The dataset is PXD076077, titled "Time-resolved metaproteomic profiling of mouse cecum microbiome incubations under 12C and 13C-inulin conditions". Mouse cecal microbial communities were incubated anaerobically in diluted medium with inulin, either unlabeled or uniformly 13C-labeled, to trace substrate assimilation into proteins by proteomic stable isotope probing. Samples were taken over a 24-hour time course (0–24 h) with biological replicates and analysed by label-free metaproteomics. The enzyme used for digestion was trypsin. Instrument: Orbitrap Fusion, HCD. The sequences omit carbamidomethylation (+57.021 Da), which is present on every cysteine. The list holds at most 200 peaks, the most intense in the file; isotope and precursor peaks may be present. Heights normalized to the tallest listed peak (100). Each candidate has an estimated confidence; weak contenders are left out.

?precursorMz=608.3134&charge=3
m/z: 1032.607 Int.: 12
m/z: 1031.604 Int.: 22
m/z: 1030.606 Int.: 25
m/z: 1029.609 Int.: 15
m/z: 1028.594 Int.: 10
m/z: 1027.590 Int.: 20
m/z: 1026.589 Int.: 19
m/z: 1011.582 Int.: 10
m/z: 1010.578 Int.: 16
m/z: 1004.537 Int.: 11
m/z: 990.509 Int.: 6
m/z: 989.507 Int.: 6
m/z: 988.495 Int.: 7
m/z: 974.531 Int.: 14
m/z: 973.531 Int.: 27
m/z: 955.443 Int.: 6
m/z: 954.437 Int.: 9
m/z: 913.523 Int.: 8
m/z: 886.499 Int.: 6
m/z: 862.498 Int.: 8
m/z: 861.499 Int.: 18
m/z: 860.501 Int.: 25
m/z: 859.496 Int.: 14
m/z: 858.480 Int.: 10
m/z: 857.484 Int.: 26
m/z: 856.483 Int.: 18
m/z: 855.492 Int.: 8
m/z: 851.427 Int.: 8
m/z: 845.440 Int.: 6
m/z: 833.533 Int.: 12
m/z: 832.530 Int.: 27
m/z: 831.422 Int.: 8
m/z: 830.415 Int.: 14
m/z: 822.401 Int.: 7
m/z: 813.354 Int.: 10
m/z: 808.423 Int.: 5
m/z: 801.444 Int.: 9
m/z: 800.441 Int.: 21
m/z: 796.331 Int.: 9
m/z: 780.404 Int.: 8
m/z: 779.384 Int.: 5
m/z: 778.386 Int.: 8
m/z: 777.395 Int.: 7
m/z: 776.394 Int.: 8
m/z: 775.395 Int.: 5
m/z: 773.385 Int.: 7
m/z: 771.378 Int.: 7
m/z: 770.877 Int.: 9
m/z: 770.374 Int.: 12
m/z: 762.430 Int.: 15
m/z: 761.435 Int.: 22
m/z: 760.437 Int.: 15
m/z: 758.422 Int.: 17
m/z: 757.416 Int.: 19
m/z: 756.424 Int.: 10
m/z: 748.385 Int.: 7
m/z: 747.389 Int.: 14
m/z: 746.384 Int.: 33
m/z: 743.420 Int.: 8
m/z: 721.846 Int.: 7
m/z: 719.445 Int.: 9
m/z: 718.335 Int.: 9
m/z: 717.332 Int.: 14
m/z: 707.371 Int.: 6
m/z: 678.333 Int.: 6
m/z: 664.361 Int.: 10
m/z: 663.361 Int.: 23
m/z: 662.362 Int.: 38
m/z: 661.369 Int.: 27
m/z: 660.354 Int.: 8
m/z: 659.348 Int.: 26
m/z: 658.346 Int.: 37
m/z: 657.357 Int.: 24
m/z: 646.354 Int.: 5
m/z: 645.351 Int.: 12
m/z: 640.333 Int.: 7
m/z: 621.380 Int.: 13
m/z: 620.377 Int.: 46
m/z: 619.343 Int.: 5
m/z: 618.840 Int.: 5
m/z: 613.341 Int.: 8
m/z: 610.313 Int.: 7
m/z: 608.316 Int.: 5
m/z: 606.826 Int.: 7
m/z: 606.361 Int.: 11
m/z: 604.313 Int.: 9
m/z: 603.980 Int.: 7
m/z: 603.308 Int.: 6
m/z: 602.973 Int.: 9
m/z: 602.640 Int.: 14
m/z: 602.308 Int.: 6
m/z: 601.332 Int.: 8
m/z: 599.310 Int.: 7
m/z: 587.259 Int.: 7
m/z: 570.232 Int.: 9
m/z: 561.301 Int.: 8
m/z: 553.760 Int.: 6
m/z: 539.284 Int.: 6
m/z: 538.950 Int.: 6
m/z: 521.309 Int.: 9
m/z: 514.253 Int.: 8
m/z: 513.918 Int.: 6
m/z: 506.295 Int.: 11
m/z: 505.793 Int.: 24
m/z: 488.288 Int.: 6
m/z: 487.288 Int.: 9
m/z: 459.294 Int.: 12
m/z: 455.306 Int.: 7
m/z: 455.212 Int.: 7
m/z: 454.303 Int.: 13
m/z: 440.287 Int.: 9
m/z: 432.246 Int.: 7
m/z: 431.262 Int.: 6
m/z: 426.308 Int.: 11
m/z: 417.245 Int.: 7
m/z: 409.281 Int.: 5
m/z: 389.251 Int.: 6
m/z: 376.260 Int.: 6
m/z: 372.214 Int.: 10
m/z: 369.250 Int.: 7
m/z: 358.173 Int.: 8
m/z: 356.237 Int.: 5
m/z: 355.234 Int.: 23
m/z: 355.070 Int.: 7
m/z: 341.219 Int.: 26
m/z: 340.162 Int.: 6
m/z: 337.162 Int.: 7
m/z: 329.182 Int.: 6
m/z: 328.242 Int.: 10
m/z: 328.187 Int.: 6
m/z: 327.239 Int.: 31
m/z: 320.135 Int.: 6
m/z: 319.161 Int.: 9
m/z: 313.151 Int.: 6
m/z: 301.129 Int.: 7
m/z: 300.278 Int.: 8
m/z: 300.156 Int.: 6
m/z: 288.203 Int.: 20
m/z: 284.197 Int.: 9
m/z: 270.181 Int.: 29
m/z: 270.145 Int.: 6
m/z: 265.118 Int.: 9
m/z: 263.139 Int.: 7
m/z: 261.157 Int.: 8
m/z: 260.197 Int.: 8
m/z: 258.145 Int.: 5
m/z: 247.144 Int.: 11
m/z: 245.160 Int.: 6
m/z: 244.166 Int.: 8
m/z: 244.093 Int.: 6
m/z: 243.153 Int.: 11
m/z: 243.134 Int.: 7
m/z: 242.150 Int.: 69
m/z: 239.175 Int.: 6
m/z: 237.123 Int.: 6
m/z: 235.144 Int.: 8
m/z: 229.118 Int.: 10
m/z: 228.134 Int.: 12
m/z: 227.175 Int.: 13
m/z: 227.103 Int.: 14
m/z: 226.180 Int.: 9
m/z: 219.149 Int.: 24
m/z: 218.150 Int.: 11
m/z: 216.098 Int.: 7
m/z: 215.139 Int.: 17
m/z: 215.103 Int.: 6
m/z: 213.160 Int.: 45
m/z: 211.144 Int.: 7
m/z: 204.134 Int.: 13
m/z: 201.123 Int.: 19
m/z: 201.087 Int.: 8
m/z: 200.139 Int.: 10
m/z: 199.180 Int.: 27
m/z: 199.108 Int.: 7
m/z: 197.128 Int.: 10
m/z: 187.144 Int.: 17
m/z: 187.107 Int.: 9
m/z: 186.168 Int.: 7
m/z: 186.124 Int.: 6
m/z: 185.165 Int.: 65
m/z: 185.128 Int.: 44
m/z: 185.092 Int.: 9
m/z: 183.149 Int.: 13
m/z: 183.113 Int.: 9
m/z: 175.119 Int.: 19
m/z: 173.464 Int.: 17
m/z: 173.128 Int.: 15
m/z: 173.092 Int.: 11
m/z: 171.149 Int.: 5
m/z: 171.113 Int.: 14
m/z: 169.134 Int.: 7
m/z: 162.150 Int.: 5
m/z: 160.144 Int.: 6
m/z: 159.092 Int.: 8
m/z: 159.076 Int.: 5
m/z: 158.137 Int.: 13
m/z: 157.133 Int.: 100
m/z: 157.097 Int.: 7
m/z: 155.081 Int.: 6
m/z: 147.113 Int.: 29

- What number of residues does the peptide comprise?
  Peptide length = 17 residues.

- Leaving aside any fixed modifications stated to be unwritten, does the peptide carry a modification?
  Nope.

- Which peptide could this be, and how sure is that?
  QAHYSPEPLGHFGLAAK
Match confidence: very strong, 99%

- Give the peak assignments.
    662.362 y13++
  147.113 y1
  505.793 y10++
  800.441 y8
  201.123 y2-NH3
  1010.578 y10
  602.640 parent-NH3+++
  459.294 y5
  606.361 y6
  506.295 y10++ isotope
  218.150 y2
  372.214 y7++
  200.139 y2-H2O
  1011.582 y10 isotope
  813.354 b7
  602.973 parent-NH3+++ isotope
  801.444 y8 isotope
  570.232 b5-NH3
  796.331 b7-NH3
  913.523 y9
  743.420 y7
  337.162 b3
  587.259 b5
  602.308 parent-H2O+++
  603.308 parent-NH3+++ 2nd isotope
  320.135 b3-NH3
  619.343 y12++ isotope
  618.840 y12++
  608.316 parent+++

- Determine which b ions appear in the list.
  b3, b5 and b7.